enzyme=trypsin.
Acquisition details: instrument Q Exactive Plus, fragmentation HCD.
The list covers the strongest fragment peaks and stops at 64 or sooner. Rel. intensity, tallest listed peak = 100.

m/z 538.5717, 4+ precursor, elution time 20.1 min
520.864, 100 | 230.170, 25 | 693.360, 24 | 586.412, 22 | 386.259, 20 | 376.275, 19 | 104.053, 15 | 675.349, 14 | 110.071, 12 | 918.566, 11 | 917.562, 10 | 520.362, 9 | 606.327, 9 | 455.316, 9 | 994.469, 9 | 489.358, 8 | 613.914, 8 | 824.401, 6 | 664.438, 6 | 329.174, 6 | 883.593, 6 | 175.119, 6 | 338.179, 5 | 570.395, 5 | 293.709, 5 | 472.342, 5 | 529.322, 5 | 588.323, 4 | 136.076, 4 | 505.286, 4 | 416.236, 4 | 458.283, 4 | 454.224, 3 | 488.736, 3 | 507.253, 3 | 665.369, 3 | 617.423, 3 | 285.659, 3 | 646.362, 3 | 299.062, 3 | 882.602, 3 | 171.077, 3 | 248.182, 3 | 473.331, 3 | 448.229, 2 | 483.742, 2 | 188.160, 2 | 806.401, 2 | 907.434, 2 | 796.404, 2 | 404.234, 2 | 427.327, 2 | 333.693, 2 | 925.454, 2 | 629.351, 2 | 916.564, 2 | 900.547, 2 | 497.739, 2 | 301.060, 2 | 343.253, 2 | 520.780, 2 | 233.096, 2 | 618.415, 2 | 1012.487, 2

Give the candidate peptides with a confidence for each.
[TMT6plex]-SSTTSMTSVPK[TMT6plex]PLK[TMT6plex] [0.99]

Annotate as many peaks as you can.
104.053 = Imm-M | 230.170 = tag ion | 233.096 = int MT | 293.709 = y3++ | 376.275 = y1 | 404.234 = b2 | 455.316 = int PK[TMT6plex] | 472.342 = y4++ | 489.358 = y2 | 505.286 = b3 | 520.864 = y5++ | 570.395 = y6++ | 586.412 = y3 | 588.323 = b4-H2O | 606.327 = b4 | 613.914 = y7++ | 664.438 = y8++ | 665.369 = a5 | 675.349 = b5-H2O | 693.360 = b5 | 796.404 = a6 | 824.401 = b6 | 907.434 = b7-H2O | 925.454 = b7 | 994.469 = b8-H2O | 1012.487 = b8

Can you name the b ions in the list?
b2, b3, b4, b5, b6, b7 and b8.